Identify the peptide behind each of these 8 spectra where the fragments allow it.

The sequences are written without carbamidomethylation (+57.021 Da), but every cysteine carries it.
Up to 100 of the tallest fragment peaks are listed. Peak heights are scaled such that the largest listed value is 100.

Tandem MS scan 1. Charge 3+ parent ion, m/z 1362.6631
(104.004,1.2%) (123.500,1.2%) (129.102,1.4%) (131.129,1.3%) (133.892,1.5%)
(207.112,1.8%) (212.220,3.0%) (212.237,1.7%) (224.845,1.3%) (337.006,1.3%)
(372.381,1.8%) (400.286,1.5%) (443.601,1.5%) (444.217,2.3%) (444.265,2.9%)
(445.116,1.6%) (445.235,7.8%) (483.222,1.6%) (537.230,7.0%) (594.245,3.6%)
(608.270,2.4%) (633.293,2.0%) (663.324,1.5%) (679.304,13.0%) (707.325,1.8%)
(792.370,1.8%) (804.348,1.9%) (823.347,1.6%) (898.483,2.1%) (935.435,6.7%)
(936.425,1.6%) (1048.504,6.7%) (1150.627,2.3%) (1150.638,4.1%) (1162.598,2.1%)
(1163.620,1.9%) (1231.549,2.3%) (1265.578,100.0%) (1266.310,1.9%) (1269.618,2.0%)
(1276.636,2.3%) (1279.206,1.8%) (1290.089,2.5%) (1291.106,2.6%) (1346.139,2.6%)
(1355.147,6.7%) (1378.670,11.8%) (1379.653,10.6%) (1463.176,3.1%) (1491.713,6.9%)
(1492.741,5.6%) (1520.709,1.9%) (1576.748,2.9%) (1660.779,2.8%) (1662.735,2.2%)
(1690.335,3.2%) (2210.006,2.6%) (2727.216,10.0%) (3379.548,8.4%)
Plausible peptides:
* AYSGSQIDILIDQGKDDEFLSNGQLLPDNFIAACTEK (prob. 90%)
Peak identities: y1-H2O (129.102); a2 (207.112); y4 (537.230); b6 (594.245); y5 (608.270); y11^2 (633.293); y6 (679.304); b7 (707.325); b8-H2O (804.348); b9 (935.435); b19^2 (1048.504); y11 (1265.578); b12 (1276.636); b25-NH3^2 (1346.139); y12 (1378.670); y26^2 (1463.176); y30^2 (1690.335)

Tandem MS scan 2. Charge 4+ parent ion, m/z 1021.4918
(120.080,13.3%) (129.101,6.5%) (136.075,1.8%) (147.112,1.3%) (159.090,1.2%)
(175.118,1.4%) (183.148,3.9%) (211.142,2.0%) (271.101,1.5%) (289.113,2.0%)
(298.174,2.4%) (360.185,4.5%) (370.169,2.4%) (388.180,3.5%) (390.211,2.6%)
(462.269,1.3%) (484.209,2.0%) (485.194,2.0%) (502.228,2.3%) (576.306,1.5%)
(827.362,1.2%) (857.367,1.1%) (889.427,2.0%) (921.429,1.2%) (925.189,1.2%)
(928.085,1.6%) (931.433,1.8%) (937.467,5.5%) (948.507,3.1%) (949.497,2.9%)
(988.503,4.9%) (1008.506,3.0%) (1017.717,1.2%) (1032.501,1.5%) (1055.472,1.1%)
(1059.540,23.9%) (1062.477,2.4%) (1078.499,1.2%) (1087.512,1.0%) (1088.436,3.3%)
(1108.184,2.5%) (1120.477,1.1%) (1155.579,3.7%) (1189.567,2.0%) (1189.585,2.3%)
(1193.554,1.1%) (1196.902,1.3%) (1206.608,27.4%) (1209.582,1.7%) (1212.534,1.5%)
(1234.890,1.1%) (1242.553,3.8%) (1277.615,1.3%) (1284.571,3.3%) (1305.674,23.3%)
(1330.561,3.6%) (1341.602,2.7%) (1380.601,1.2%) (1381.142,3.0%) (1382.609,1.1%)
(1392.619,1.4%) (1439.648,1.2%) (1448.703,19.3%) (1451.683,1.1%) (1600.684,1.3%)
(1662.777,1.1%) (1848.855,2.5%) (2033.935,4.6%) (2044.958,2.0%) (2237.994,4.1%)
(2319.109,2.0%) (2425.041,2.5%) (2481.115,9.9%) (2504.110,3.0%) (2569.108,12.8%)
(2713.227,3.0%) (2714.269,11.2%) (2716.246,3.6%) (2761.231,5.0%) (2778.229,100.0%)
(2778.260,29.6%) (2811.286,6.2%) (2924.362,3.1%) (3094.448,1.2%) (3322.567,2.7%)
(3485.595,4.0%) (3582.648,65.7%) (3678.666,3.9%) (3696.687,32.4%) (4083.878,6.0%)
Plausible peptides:
* KIGYNPDTVAFVPISGWNGDNM(+15.99)LEPSANMPWFKGWK (prob. 65%)
* KIGYNPDTVAFVPISGWNGDNMLEPSANM(+15.99)PWFKGWK (prob. 25%)
The site of the modification is ambiguous.
Peak identities for the leading candidate: immonium F (120.080); y1-H2O (129.101); immonium Y (136.075); y1 (147.112); immonium W (159.090); internal PIS (298.174); internal PSAN (370.169); y3 (390.211); b4 (462.269); b5 (576.306); b8 (889.427); y7 (948.507); b9 (988.503); b10 (1059.540); y18^2 (1062.477); b11-NH3 (1189.585); b11 (1206.608); y20^2 (1212.534); y22^2 (1284.571); b12 (1305.674); y12 (1448.703); y19 (2237.994); y21 (2481.115); b25-H2O (2714.269); y24-NH3 (2761.231); y24 (2778.260)

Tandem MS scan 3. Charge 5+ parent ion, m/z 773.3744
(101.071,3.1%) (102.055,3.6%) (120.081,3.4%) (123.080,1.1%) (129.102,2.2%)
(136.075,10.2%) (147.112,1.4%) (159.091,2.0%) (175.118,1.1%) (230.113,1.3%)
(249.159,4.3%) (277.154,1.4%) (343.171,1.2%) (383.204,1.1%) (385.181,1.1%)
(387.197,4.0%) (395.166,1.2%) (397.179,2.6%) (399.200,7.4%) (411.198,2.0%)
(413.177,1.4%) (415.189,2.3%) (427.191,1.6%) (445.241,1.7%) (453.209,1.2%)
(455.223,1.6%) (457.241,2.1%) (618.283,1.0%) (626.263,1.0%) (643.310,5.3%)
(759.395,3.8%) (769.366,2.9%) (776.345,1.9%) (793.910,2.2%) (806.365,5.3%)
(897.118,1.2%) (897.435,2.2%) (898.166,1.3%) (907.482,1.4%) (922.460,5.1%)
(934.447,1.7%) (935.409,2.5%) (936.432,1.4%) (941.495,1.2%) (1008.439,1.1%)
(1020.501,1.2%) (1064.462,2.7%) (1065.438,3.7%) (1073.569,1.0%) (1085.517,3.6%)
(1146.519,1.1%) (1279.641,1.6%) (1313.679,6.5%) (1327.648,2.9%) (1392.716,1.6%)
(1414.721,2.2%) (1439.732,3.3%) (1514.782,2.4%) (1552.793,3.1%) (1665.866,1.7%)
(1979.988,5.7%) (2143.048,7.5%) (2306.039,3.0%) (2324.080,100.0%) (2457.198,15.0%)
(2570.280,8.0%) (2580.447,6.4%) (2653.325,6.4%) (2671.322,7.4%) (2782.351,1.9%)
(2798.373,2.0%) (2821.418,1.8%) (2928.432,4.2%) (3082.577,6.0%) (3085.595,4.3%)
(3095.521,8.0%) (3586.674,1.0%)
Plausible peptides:
* YIDQEELNKTKPIWTRNPDDITQEEYGEFYK (prob. 90%)
Peak identities: immonium Q (101.071); immonium E (102.055); immonium F (120.081); y1-H2O (129.102); immonium Y (136.075); y1 (147.112); immonium W (159.091); a2 (249.159); b2 (277.154); y3 (457.241); y5 (643.310); y6 (806.365); y7 (935.409); y8 (1064.462); b22-NH3^2 (1327.648); b20 (2457.198); b21 (2570.280); b22-H2O (2653.325); b22 (2671.322); b23-NH3 (2782.351); b24 (2928.432); y29 (3586.674)

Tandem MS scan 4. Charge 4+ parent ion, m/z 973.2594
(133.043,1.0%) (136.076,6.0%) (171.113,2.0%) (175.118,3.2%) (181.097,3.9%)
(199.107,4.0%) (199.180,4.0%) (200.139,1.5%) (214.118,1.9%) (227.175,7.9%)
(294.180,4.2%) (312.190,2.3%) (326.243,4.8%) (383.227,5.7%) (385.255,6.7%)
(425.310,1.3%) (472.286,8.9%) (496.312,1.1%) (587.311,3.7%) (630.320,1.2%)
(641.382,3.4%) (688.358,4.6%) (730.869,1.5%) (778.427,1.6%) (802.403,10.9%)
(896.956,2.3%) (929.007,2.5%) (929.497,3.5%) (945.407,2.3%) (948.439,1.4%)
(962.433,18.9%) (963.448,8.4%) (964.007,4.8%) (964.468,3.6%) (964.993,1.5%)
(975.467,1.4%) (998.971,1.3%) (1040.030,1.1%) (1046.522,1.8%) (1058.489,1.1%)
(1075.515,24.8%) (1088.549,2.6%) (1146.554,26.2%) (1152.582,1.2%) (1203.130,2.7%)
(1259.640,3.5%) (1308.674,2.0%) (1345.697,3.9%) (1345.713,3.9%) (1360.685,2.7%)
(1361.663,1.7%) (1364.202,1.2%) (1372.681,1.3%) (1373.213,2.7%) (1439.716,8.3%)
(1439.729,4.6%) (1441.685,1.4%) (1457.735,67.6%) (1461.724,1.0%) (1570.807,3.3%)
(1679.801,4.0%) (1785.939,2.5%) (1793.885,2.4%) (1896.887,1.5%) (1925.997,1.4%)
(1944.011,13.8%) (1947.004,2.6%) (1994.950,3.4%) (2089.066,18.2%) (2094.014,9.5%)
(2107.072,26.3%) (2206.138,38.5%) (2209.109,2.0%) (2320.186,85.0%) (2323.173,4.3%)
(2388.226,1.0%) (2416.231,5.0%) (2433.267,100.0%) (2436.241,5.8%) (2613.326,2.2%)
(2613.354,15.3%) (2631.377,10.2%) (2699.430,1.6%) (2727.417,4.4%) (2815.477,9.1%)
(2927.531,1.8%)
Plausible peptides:
* LLVVTDPRADHQPLTEASYVNLPTIALCNTDSPLR (prob. 99%)
Peak identities: immonium C(cam) (133.043); immonium Y (136.076); internal PT-CO (171.113); y1 (175.118); internal PT-H2O (181.097); internal PT (199.107); a2 (199.180); internal VN (214.118); b2 (227.175); internal PLT-H2O (294.180); internal PLT (312.190); b3 (326.243); internal PTIA (383.227); y3 (385.255); b4 (425.310); y4 (472.286); internal PTIAL (496.312); y5 (587.311); y11^2 (630.320); b6 (641.382); y6 (688.358); b14^2 (778.427); y7 (802.403); y8-NH3 (945.407); y8 (962.433); y17-H2O^2 (964.993); y9-NH3 (1058.489); y9 (1075.515); y10 (1146.554); y11 (1259.640); b12 (1345.713); y12 (1360.685); b25-NH3^2 (1364.202); y13-H2O (1439.729); y13 (1457.735); y14 (1570.807); b16 (1785.939); b18-H2O (1925.997); b18 (1944.011); y17 (1947.004); b19-H2O (2089.066); b19 (2107.072); b20 (2206.138); b21 (2320.186); b22-NH3 (2416.231); b22 (2433.267); b24-H2O (2613.354); b24 (2631.377); b25-NH3 (2727.417); b26 (2815.477)

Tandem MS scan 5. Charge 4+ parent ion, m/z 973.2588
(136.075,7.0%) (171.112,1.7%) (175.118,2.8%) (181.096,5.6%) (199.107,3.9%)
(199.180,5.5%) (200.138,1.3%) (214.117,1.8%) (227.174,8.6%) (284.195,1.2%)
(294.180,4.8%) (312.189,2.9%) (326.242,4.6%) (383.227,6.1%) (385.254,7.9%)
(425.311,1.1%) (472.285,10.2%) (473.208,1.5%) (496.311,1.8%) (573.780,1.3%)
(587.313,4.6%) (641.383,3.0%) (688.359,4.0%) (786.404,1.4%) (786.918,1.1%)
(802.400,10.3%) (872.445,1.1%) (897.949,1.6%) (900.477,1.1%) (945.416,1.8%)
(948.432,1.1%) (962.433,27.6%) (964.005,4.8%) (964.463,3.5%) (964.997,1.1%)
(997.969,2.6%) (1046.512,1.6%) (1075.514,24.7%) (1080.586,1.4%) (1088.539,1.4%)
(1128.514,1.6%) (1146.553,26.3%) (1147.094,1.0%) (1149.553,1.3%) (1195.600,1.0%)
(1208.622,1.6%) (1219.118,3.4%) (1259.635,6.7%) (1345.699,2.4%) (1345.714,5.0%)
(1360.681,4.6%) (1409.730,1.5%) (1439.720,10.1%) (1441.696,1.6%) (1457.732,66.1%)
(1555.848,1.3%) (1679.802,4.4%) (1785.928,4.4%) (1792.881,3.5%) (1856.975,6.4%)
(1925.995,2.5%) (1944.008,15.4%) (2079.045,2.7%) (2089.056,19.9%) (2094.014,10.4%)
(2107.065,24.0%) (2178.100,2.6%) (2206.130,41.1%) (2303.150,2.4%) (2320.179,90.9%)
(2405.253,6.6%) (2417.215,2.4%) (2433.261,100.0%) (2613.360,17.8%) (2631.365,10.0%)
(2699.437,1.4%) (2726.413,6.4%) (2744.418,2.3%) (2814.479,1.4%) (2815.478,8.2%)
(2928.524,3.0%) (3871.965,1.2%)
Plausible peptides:
* LLVVTDPRADHQPLTEASYVNLPTIALCNTDSPLR (prob. 99%)
Peak identities: immonium Y (136.075); internal PT-CO (171.112); y1 (175.118); internal PT-H2O (181.096); internal PT (199.107); a2 (199.180); internal VN (214.117); b2 (227.174); internal PLT-H2O (294.180); internal PLT (312.189); b3 (326.242); internal PTIA (383.227); y3 (385.254); b4 (425.311); y4 (472.285); y8-NH3^2 (473.208); internal PTIAL (496.311); y10^2 (573.780); y5 (587.313); b6 (641.383); y6 (688.359); y7 (802.400); y8 (962.433); y17-H2O^2 (964.997); y9 (1075.514); y10 (1146.553); b22-NH3^2 (1208.622); y11 (1259.635); b12 (1345.714); y12 (1360.681); y13-H2O (1439.720); y13 (1457.732); b14 (1555.848); b16 (1785.928); b33-H2O^2 (1792.881); b17 (1856.975); b18-H2O (1925.995); b18 (1944.008); b19-H2O (2089.056); b19 (2107.065); b20 (2206.130); b21-NH3 (2303.150); b21 (2320.179); a22 (2405.253); b22 (2433.261); b24-H2O (2613.360); b24 (2631.365); b25-H2O (2726.413); b26 (2815.478)

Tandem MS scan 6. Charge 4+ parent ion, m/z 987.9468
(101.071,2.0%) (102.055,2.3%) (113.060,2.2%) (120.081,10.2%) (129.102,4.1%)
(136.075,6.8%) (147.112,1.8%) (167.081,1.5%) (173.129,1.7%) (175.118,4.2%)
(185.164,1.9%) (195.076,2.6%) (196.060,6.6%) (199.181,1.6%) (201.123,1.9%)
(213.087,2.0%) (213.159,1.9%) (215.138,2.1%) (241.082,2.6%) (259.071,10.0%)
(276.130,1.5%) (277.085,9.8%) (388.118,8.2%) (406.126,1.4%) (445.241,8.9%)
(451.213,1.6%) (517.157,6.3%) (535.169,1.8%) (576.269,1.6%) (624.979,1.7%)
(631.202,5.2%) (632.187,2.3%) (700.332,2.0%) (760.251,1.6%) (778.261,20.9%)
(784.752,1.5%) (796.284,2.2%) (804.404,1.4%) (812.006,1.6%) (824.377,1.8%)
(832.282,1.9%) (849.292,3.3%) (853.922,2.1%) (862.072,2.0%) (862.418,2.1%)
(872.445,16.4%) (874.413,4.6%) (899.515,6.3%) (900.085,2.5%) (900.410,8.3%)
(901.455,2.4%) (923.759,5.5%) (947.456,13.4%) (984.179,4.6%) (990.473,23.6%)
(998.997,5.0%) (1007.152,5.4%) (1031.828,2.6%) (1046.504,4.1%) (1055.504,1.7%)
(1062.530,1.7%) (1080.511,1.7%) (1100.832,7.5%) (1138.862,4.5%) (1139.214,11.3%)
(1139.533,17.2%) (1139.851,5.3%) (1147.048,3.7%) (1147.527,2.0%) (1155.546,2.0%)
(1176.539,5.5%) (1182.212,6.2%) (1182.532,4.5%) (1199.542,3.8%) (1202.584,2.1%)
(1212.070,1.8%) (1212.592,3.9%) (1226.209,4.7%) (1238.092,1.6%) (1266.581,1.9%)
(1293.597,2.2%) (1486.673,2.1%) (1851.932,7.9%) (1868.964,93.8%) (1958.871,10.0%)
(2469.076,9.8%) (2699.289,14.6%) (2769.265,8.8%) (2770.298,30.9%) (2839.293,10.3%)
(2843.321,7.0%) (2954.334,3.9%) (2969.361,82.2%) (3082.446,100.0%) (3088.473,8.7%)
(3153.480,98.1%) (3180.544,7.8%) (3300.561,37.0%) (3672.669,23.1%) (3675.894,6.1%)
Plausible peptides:
* EM(+15.99)EENFALEAANYQDTIGRLQDEIQNM(+15.99)KEEMAR (prob. 60%)
* EM(+15.99)EENFALEAANYQDTIGRLQDEIQNMKEEM(+15.99)AR (prob. 30%)
The site of the modification is ambiguous.
Peak identities for the leading candidate: immonium Q (101.071); a1 (102.055); immonium F (120.081); immonium Y (136.075); y1 (175.118); b2-CH4SO (213.087); internal TI (215.138); b2-H2O (259.071); b2 (277.085); b3-H2O (388.118); b3 (406.126); b4-H2O (517.157); b4 (535.169); b5-H2O (631.202); b5-NH3 (632.187); b6-H2O (778.261); b6 (796.284); y21^3 (862.072); y22^3 (900.085); y23^3 (923.759); y24^3 (947.456); y18-H2O^2 (1080.511); y29^3 (1138.862); y19^2 (1147.048); b20-H2O^2 (1147.527); y23 (2769.265); y25 (2969.361); y26 (3082.446); y27 (3153.480); y28 (3300.561); y31 (3672.669)

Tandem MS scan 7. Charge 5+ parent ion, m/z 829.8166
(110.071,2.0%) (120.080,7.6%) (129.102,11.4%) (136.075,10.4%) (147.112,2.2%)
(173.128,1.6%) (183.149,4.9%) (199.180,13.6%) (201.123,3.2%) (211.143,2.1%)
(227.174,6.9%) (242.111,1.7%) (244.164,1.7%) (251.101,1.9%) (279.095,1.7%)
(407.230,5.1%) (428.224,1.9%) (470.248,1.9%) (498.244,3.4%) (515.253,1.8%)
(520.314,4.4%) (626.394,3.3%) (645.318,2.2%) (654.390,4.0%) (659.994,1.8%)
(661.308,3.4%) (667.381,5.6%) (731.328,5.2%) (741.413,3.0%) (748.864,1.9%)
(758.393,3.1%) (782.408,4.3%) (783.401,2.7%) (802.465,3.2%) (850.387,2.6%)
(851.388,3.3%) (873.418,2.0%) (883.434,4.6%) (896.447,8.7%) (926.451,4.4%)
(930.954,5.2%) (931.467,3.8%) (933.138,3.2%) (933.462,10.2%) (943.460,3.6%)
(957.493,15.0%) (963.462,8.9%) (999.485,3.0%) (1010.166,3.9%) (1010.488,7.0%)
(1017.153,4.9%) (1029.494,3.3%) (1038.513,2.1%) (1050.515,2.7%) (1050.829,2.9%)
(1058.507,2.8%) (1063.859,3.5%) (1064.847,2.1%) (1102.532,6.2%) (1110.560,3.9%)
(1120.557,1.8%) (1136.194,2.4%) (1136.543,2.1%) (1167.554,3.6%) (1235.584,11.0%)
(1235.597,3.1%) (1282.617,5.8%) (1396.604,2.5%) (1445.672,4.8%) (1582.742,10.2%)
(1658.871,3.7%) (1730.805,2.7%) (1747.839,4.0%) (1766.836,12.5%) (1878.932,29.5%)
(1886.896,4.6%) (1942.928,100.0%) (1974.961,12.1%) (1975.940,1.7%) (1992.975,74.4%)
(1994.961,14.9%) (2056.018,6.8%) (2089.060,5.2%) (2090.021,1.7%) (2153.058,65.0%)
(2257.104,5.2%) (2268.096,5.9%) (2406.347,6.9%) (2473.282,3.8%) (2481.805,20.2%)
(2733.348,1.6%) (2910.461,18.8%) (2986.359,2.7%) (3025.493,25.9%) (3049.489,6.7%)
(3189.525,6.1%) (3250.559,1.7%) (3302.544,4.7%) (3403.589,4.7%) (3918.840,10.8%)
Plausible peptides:
* LIKNNASTDYDLSDKSINPLGGFVHYGEVTNDFIM(+15.99)LK (prob. 99%)
Peak identities: immonium H (110.071); immonium F (120.080); y1-H2O (129.102); immonium Y (136.075); y1 (147.112); internal LS-CO (173.128); internal PL-CO (183.149); a2 (199.180); internal LS (201.123); internal PL (211.143); b2 (227.174); internal DY-CO (251.101); internal DY (279.095); y3 (407.230); internal KNNA (428.224); b9-H2O^2 (470.248); y4 (520.314); a6 (626.394); b6 (654.390); y5 (667.381); b7 (741.413); y6 (782.408); b16^2 (883.434); y7 (896.447); b17-H2O^2 (930.954); b17-NH3^2 (931.467); y25^3 (933.138); y16^2 (943.460); b9 (957.493); y17-NH3^2 (963.462); b28^3 (1017.153); b10-H2O (1102.532); b10 (1120.557); b11 (1235.584); y11 (1282.617); y12 (1445.672); y13 (1582.742); b32-H2O^2 (1730.805); b16-H2O (1747.839); b17 (1878.932); y34-H2O^2 (1886.896); y17 (1942.928); b18-H2O (1974.961); b18-NH3 (1975.940); b18 (1992.975); y18 (2056.018); y19-CH4SO (2089.060); b19 (2090.021); y19 (2153.058); y26 (2910.461); y27 (3025.493); b28 (3049.489); y35 (3918.840)

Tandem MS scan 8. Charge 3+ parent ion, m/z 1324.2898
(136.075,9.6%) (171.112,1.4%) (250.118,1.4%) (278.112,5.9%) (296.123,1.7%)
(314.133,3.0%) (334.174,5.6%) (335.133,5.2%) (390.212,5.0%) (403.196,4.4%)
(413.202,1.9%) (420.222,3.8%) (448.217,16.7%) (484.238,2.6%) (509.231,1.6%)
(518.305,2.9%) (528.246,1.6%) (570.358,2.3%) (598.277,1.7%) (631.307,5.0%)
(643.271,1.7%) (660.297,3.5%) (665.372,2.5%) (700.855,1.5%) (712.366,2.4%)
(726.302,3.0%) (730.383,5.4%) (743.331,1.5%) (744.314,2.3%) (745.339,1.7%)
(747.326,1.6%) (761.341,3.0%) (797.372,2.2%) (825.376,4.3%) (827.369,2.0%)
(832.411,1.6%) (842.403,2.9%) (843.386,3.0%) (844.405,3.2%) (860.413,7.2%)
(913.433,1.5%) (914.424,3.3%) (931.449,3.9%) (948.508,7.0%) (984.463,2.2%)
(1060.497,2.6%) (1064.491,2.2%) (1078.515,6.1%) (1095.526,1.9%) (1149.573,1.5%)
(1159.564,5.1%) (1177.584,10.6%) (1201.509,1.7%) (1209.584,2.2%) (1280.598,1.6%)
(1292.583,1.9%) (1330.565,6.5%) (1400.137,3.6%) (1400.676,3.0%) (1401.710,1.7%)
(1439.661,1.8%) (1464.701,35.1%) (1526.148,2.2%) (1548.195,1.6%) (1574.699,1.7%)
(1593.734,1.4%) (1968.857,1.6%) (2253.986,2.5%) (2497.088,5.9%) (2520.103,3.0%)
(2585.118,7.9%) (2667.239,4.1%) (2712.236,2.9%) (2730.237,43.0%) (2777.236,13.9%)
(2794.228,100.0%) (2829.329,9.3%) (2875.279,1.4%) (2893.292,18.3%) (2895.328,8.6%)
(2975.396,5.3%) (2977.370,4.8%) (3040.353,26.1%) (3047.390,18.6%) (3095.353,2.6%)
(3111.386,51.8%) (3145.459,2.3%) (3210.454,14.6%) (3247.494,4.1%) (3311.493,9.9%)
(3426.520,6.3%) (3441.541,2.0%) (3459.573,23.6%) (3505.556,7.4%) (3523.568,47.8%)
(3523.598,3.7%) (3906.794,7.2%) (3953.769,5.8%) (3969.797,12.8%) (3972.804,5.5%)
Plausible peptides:
* IGYNPDTVAFVPISGWNGDNM(+15.99)LEPSANM(+15.99)PWFKGWK (prob. 99%)
Peak identities: immonium Y (136.075); b2 (171.112); internal YN-CO (250.118); internal YN (278.112); internal PDT-H2O (296.123); internal PDT (314.133); b3 (334.174); internal GYN (335.133); y3 (390.212); internal PDTV (413.202); a4 (420.222); b4 (448.217); internal PDTVA (484.238); y4 (518.305); b5-NH3 (528.246); internal PDTVAF (631.307); b6-NH3 (643.271); b6 (660.297); y5 (665.372); b7-H2O (743.331); b7-NH3 (744.314); b7 (761.341); y13^2 (797.372); a8 (832.411); b8-H2O (842.403); b8-NH3 (843.386); b8 (860.413); b9-H2O (913.433); b9-NH3 (914.424); b9 (931.449); y7 (948.508); y16^2 (984.463); b10-H2O (1060.497); b10 (1078.515); y8 (1095.526); b11-H2O (1159.564); b11 (1177.584); y9 (1209.584); y10 (1280.598); y22^2 (1292.583); y12 (1464.701); y13 (1593.734); y19 (2253.986); y21 (2497.088); y24-NH3 (2777.236); y24 (2794.228); y25-CH4SO (2829.329); y25-H2O (2875.279); y25 (2893.292); y26 (3040.353); y27 (3111.386); y28 (3210.454); y29 (3311.493); y30 (3426.520); y31-H2O (3505.556); y31 (3523.598)

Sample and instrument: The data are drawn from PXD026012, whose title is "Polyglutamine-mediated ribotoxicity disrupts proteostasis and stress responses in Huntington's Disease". Species in the dataset: Homo sapiens and Mus musculus. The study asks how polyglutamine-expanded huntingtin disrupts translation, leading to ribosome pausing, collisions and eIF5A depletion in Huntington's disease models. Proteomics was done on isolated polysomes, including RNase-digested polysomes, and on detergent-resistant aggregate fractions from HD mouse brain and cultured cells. Proteins were proteolysed with trypsin. Note that fragments of known charge are reported as if singly charged.